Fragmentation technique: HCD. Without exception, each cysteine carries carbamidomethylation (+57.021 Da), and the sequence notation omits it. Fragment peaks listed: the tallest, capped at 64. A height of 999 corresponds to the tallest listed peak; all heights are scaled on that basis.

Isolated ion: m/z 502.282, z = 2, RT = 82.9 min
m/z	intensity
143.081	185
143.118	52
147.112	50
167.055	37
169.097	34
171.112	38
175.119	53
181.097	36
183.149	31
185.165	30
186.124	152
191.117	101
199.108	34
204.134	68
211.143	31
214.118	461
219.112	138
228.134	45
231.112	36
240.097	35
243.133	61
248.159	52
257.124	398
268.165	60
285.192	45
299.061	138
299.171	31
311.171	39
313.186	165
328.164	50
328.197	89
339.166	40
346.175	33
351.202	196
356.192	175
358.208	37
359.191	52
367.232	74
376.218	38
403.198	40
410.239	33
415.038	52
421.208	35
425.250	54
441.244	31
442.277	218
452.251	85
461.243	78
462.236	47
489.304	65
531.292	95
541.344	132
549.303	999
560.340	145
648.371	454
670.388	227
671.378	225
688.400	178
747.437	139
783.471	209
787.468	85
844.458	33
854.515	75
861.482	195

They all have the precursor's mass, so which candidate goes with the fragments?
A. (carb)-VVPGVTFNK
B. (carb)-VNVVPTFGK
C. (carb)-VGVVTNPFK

B ((carb)-VNVVPTFGK).

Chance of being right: 0.99
Peaks accounted for: 143.08 b1; 147.11 y1; 171.11 int. PT-28; 181.10 int. PT-18; 186.12 y2-18; 199.11 int. PT; 204.13 y2; 214.12 int. NV; 240.10 b2-17; 257.12 b2; 313.19 int. NVV; 328.16 int. PTF-18; 328.20 a3; 339.17 b3-17; 346.18 int. PTF; 351.20 y3; 356.19 b3; 403.20 int. PTFG; 410.24 int. NVVP; 452.25 y4; 531.29 y5-18; 549.30 y5; 648.37 y6; 747.44 y7; 844.46 y8-17; 861.48 y8